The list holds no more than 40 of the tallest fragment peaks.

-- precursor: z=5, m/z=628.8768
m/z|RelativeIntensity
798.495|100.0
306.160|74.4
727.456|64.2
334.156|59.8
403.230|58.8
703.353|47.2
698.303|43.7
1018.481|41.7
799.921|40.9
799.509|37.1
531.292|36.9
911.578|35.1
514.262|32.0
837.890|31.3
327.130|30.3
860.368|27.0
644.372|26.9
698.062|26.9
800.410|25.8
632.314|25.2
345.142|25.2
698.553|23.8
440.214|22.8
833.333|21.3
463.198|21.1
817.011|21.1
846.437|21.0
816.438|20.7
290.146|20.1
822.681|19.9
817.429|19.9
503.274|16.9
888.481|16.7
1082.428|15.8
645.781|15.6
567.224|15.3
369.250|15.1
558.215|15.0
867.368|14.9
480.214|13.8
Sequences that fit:
1. FWEVISDEHGIDPTGTYHGDSDLQLDR and a calcium ion in place of two protons (+37.947 Da), position not fixed by the fragments | 0.40
Precursor neutral mass: 3139.348 Da
Fragment ions: 290.15 = y2, 403.23 = y3, 531.29 = y4, 644.37 = y5, 846.44 = y7, 1018.48 = y9, 837.89 = y15++, 822.68 = y22+++, 860.37 = y23+++, 334.16 = b2, 463.20 = b3, 514.26 = y4-NH3, 306.16 = a2

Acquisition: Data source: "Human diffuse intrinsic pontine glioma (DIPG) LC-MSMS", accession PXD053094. The material is from Homo sapiens. Cleavage enzyme: trypsin. Instrument = Q Exactive HF; fragmentation = HCD.